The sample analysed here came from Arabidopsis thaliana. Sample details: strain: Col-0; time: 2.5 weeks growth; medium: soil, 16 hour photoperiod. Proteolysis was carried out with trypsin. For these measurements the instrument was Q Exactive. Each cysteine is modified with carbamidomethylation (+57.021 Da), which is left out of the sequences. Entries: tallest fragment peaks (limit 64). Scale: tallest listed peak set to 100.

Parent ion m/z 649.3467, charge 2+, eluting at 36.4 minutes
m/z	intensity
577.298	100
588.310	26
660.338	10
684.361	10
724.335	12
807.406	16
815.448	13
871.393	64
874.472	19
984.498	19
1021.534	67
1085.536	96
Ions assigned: 577.298 [y5+]; 660.338 [y6-CH4SO+]; 724.335 [y6+]; 807.406 [y7-CH4SO+]; 1021.534 [y9-CH4SO+]; 1085.536 [y9+]
Possible identities:
1. LVTLFM(+15.99)PGFEK	0.99
PTMs: oxidation on M6
Chemical formula: C62H96N12O16S
Monoisotopic mass: 1296.6788 Da
Precursor error: +0.0 ppm
Explained intensity: 67%
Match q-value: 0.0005